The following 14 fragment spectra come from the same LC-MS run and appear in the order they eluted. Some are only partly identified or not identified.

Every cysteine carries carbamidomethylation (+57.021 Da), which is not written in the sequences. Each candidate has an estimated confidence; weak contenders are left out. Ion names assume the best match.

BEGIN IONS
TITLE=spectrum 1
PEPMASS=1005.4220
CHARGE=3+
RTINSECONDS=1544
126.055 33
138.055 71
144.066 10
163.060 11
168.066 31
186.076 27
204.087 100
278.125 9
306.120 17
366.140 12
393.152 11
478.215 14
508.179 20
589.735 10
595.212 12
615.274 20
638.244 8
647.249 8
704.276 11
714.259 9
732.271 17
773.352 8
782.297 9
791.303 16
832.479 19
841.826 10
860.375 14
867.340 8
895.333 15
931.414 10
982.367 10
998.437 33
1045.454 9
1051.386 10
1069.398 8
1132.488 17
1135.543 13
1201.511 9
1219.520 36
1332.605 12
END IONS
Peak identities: 478.215 [y4]; 615.274 [y5 +H]; 860.375 [y8 +SSA]; 931.414 [y9 +A]; 1045.454 [y10 +N]; 1132.488 [y11 +S]; 1219.520 [y12 +S]; 1332.605 [y13 +L]; 306.120 [b3 +(pyro)-QGH]; 393.152 [b4 +S]; 508.179 [b5 +D]; 595.212 [b6 +S]; 732.271 [b7 +H]; 895.333 [b8 +Y]; 982.367 [b9 +S]; 1069.398 [b10 +S]; 647.249 [b12^2 +HS]; 791.303 [b15^2 +SSN]; 841.826 [b16^2 +T]; 1201.511 [y12-18]; 714.259 [b7-18]; 1051.386 [b10-18]; 638.244 [b12-18^2]; 782.297 [b15-18^2]; 278.125 [a3]; 704.276 [a7]; 867.340 [a8]
Peptide matches:
- (pyro)-QGHSDSHYSSHSSSNTLSSNASSAHSDEK 99%

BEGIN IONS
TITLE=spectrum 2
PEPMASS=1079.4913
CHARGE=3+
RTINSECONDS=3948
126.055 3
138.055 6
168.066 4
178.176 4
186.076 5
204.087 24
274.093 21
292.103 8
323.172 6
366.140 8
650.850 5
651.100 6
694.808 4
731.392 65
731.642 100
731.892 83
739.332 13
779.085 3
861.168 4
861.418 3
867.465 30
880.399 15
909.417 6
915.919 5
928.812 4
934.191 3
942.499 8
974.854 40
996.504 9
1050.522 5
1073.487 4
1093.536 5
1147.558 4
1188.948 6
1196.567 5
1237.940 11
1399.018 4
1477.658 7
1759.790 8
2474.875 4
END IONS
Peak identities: 909.417 [y9]; 1196.567 [y12 +SSI]; 1759.790 [y17]; 880.399 [y17^2]; 915.919 [y18^2 +A]; 1477.658 [b12]; 739.332 [b12^2]; 694.808 [b11-18^2]; 1073.487 [p-18^3]
Peptide matches:
- EHEHVVECISWAPESSYSSISEATGSETK 60%

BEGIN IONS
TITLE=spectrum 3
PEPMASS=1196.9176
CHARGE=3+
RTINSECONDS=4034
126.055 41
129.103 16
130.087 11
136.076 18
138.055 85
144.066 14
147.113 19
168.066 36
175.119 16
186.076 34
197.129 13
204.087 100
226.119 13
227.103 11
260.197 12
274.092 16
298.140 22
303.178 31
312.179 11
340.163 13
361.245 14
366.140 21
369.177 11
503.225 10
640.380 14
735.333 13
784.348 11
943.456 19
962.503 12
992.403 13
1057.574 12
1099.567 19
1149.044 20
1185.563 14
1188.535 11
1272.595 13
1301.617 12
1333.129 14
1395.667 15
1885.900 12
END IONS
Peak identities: 147.113 [y1 +K]; 260.197 [y2 +I]; 361.245 [y3 +T]; 962.503 [y8]; 1099.567 [y9 +H]; 503.225 [b4]; 1395.667 [b11]; 129.103 [y1-18]; 130.087 [y1-17]; 1885.900 [y16-17]; 943.456 [y16-17^2]; 136.076 [imm. Y]
Peptide matches:
- YPNQVYYRPVDQYSNQNNFVHDCVNITIK 90%

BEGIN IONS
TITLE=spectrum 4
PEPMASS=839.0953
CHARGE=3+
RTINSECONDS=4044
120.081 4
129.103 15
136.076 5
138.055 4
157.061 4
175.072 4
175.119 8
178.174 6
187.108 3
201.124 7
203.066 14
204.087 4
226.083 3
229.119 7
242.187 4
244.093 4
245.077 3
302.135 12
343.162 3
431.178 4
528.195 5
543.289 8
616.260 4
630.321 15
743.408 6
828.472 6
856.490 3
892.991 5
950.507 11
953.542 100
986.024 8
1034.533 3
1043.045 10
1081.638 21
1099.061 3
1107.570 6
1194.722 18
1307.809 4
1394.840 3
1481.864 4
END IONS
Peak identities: 175.119 [y1 +R]; 543.289 [y5]; 630.321 [y6 +S]; 743.408 [y7 +I]; 856.490 [y8 +L]; 953.542 [y9 +P]; 1081.638 [y10 +K]; 1194.722 [y11 +L]; 1307.809 [y12 +I]; 1394.840 [y13 +S]; 1481.864 [y14 +S]; 828.472 [y16^2 +SS]; 892.991 [y17^2 +E]; 950.507 [y18^2 +D]; 986.024 [y19^2 +A]; 1043.045 [y20^2 +N]; 1107.570 [y21^2 +E]; 203.066 [b2 +SD]; 302.135 [b3 +V]; 431.178 [b4 +E]; 616.260 [b6 +NA]; 1034.533 [y20-17^2]; 1099.061 [y21-17^2]; 528.195 [b5-17]; 175.072 [a2]; 201.124 [SI internal]; 226.083 [EN-18 internal]; 229.119 [VE internal]; 242.187 [LK internal]; 244.093 [EN internal]; 245.077 [DE internal]; 343.162 [VEN internal]
Peptide matches:
- SDVENADESSSSILKPLISPAAER 99%

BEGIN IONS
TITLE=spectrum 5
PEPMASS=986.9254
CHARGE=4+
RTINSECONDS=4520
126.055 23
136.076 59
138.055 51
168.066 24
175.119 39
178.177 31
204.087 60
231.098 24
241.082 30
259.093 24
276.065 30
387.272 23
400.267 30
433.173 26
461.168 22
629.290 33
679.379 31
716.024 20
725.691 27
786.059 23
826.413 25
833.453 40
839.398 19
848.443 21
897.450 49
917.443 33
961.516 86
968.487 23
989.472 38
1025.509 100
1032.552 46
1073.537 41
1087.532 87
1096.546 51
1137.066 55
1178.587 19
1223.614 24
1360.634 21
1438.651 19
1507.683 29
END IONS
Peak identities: 175.119 [y1 +R]; 400.267 [y3 +KP]; 848.443 [y6 +WFD]; 1507.683 [y12]; 259.093 [b2 +EE]; 241.082 [b2-18]; 461.168 [b4-18]; 231.098 [a2]; 136.076 [imm. Y]
Peptide matches:
- EEGYMLDDSHCVVSDSEAYHLGQEETDWFDKPR 60%
Further peaks fit a co-eluting peptide: IRDEDKESTFGYVHGVSGPVVTACDMAGAAM(ox)YELVR, 4+, precursor 987.47. Ions: 387.272 [y3]; 629.290 [b5]; 679.379 [y5]; 826.413 [y6]; 897.450 [y7]; 968.487 [y8]; 1025.509 [y9]; 1096.546 [y10]

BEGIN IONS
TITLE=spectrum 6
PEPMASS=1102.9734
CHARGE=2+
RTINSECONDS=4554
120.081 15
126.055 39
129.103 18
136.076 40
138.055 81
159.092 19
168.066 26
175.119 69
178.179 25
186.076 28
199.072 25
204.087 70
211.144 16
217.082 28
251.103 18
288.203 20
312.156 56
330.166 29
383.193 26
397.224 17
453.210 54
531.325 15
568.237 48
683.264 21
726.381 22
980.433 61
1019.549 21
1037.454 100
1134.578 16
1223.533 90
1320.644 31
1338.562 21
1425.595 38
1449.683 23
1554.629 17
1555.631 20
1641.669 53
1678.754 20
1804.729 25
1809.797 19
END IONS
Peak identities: 175.119 [y1 +R]; 453.210 [y3 +YD]; 568.237 [y4 +D]; 683.264 [y5 +D]; 980.433 [y8 +PSL]; 1037.454 [y9 +G]; 1223.533 [y10 +W]; 1338.562 [y11 +D]; 1425.595 [y12 +S]; 1554.629 [y13 +E]; 1641.669 [y14 +S]; 1804.729 [y15 +Y]; 217.082 [b2 +ES]; 330.166 [b3 +L]; 199.072 [b2-18]; 312.156 [b3-18]; 383.193 [b4-18]; 251.103 [YS internal]; 136.076 [imm. Y]; 159.092 [imm. W]; 1555.631 [y13+i]
Peptide matches:
- ESLAYSESDWGPSLDDYDR 99%

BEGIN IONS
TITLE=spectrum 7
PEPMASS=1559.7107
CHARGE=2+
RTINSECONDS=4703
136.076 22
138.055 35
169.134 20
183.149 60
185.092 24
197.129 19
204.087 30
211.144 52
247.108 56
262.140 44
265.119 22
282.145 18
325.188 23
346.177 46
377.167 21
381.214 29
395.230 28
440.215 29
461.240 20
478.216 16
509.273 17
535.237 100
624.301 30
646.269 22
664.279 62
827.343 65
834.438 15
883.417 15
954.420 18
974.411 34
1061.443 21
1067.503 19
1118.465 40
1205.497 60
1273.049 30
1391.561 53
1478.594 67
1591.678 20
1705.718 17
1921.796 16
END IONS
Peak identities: 262.140 [y2 +DK]; 377.167 [y3 +D]; 478.216 [y4 +T]; 535.237 [y5 +G]; 664.279 [y6 +E]; 827.343 [y7 +Y]; 974.411 [y8 +F]; 1061.443 [y9 +S]; 1118.465 [y10 +G]; 1205.497 [y11 +S]; 1391.561 [y13 +GE]; 1478.594 [y14 +S]; 1591.678 [y15 +L]; 1705.718 [y16 +N]; 1921.796 [y18 +SE]; 1273.049 [y24^2]; 265.119 [b2 +YT]; 461.240 [b4 +VP]; 646.269 [y6-18]; 247.108 [b2-18]; 346.177 [b3-18]; 169.134 [VP-28 internal]; 183.149 [PL-28 internal]; 185.092 [PS internal]; 197.129 [VP internal]; 211.144 [PL internal]; 282.145 [PSP internal]; 325.188 [PVQ internal]; 381.214 [PSPV internal]; 395.230 [PLPS internal]; 440.215 [PVQD internal]; 509.273 [PSPVQ internal]; 624.301 [PSPVQD internal]; 136.076 [imm. Y]
Peptide matches:
- YTVPLPSPVQDSENLSGESGSFYEGTDDK 99%

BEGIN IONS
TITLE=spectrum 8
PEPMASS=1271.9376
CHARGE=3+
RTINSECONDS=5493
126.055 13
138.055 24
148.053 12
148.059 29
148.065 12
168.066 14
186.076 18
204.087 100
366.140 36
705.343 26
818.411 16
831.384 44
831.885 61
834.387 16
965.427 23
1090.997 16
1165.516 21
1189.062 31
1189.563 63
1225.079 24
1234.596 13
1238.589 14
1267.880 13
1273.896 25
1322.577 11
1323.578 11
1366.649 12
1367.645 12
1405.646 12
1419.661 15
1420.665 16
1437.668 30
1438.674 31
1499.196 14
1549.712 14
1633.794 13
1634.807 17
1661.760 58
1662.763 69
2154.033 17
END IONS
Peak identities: 705.343 [y7]; 834.387 [y8 +E]; 965.427 [y9 +M]; 1322.577 [y12 +EEV]; 1661.760 [y15 +PLE]; 831.384 [y15^2]; 1090.997 [y20^2]; 1189.062 [y22^2 +PV]; 1366.649 [b14]; 1437.668 [b15 +A]; 1633.794 [b17 +PV]; 1419.661 [b15-18]; 831.885 [y15^2+i]; 1189.563 [y22^2+i]; 1323.578 [y12+i]; 1367.645 [b14+i]; 1420.665 [b15-18+i]; 1438.674 [b15+i]; 1634.807 [b17+i]; 1662.763 [y15+i]
Peptide matches:
- SITNSTLTSTGSSEAPVSFDGLPLEEEVMEGDGSLEK 90%

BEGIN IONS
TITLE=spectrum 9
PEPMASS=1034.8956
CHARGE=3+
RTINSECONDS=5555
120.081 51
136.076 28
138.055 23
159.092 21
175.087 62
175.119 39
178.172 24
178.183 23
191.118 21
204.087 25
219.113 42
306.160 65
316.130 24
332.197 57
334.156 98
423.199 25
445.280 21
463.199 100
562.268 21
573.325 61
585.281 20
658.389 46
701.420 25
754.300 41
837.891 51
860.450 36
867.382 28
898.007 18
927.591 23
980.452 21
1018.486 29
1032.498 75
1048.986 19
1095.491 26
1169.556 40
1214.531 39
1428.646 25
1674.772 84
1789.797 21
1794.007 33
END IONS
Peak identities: 573.325 [y5]; 701.420 [y6 +K]; 927.591 [y8 +LL]; 1794.007 [y16]; 219.113 [b2 +AF]; 332.197 [b3 +L]; 445.280 [b4 +L]; 191.118 [a2]; 120.081 [imm. F]; 136.076 [imm. Y]
Peptide matches:
- AFLLMVSQYQQPQENEVAVLLKPISEK 90%
Further peaks fit a co-eluting peptide: FWEVISDEHGIDPTGSYHGDSDLQLER, 3+, precursor 1034.81. Ions: 175.119 [y1]; 334.156 [b2]; 463.199 [b3]; 562.268 [b4]; 658.389 [y5]; 860.450 [y7]; 1032.498 [y9]; 1169.556 [y10]; 1428.646 [b12]; 1674.772 [y15]; 1789.797 [y16]

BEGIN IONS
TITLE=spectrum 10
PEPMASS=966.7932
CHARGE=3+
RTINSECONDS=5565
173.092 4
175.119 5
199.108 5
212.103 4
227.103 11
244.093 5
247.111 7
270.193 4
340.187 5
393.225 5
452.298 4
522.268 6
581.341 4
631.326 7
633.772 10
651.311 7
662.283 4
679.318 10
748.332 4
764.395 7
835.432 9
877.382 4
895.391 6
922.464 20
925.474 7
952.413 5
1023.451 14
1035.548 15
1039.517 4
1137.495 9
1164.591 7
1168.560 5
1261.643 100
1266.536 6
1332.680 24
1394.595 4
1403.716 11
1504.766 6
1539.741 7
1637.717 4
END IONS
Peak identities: 175.119 [y1 +R]; 1023.451 [y8]; 1137.495 [y9 +N]; 1266.536 [y10 +E]; 633.772 [y10^2]; 1637.717 [y15]; 1261.643 [b10]; 631.326 [b10^2]; 877.382 [y7-17]; 244.093 [EN internal]; 270.193 [RL internal]
Peptide matches:
- MEKTLM(ox)LERLGAGGEENEMAGWHHR 35%
- M(ox)EKTLMLERLGAGGEENEMAGWHHR 25%

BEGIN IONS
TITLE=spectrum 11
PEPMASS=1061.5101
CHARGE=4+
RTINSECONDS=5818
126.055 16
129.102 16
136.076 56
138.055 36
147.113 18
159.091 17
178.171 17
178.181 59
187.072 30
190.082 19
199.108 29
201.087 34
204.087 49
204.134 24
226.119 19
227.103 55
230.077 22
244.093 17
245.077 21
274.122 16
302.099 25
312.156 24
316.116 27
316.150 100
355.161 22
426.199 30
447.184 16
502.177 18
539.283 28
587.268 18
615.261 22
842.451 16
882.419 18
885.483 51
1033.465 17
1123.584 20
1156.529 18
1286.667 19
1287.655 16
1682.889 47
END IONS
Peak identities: 147.113 [y1 +K]; 204.134 [y2 +G]; 885.483 [y8]; 1123.584 [y10 +TH]; 1286.667 [y11 +Y]; 1682.889 [y15]; 201.087 [b2 +AE]; 316.116 [b3 +D]; 502.177 [b5 +EG]; 615.261 [b6 +I]; 129.102 [y1-18]; 587.268 [a6]; 302.099 [DEG internal]; 136.076 [imm. Y]; 159.091 [imm. W]
Peptide matches:
- AEDEGIICVEGMAGGAVHIDYNCVPSVIYTHPEVAWVGK 75%
- AEDEGILCVEGMAGGAVHIDYNCVPSVIYTHPEVAWVGK 15%

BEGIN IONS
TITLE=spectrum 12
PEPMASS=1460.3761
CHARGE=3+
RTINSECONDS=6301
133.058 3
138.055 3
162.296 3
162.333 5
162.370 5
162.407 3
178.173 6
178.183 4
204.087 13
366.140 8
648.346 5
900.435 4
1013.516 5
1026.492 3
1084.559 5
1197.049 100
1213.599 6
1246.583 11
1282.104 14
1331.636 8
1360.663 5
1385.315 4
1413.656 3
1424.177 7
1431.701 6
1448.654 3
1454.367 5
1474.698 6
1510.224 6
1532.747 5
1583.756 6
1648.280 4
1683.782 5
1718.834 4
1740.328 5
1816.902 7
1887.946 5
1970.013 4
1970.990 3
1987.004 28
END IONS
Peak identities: 648.346 [y6]; 1026.492 [y18^2]; 1197.049 [y21^2 +PED]; 1246.583 [y22^2 +V]; 1282.104 [y23^2 +A]; 1331.636 [y24^2 +V]; 1424.177 [y26^2 +GQ]; 1474.698 [y27^2 +T]; 1510.224 [y28^2 +A]; 1583.756 [y29^2 +F]; 1648.280 [y30^2 +E]; 1683.782 [y31^2 +A]; 1740.328 [y32^2 +L]; 900.435 [b8]; 1013.516 [b9 +L]; 1084.559 [b10 +A]; 1213.599 [b11 +E]; 1360.663 [b12 +F]; 1431.701 [b13 +A]; 1532.747 [b14 +T]; 1816.902 [b17 +GQV]; 1887.946 [b18 +A]; 1987.004 [b19 +V]; 1454.367 [p-18^3]
Peptide matches:
- LLSENEDVLAEFATGQVAVPEDGSWMEISHTFIDYGPGVR 90%

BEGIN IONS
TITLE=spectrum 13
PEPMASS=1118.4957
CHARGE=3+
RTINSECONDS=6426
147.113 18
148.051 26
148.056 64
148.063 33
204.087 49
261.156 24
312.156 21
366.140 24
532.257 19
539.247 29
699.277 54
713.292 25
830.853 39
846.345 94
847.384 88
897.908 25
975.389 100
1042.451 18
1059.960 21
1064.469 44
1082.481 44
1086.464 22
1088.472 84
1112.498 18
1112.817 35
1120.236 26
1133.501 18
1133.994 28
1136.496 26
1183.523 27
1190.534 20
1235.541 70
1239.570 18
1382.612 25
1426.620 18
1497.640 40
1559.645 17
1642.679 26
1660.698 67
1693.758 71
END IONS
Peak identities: 147.113 [y1 +K]; 261.156 [y2 +N]; 539.247 [y4 +DY]; 699.277 [y5 +C]; 846.345 [y6 +F]; 975.389 [y7 +E]; 1088.472 [y8 +L]; 1235.541 [y9 +F]; 1382.612 [y10 +F]; 1497.640 [y11 +D]; 1693.758 [y13 +PV]; 847.384 [y13^2]; 897.908 [y14^2 +T]; 1042.451 [y17^2 +SSD]; 1136.496 [y19^2 +TS]; 1082.481 [b10]; 1183.523 [b11 +T]; 1559.645 [b15]; 1660.698 [b16 +T]; 532.257 [b4-18]; 1064.469 [b10-18]; 1426.620 [b14-18]; 1642.679 [b16-18]; 1112.817 [p-17^3]; 312.156 [PVD internal]
Peptide matches:
- YWTVGSDSSVTSSSDTPVDFFLEFCDYNK 99%

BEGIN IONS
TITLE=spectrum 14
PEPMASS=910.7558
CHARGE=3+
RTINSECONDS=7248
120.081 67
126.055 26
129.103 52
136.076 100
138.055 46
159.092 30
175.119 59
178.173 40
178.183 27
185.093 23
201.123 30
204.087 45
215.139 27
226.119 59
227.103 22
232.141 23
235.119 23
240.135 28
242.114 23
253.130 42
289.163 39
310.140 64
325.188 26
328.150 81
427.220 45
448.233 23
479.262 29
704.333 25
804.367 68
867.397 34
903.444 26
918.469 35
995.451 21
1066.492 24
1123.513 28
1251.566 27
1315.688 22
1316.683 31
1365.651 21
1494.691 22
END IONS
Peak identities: 175.119 [y1 +R]; 289.163 [y2 +N]; 704.333 [y6]; 867.397 [y7 +Y]; 995.451 [y8 +Q]; 1123.513 [y9 +Q]; 1251.566 [y10 +Q]; 227.103 [b2-18]; 328.150 [b3-18]; 427.220 [b4-18]; 136.076 [imm. Y]
Peptide matches:
- (ac)-TTTVATDYDNIEIQQQYSDVNNR 90%

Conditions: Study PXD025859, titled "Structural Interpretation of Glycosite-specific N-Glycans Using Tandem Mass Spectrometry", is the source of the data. The sample: organism: Mus musculus; material: brain; treatment: untreated; extract: MAX glycopeptide enrichment. Protease: trypsin. The instrument was Orbitrap Fusion Lumos, and the fragmentation method was HCD.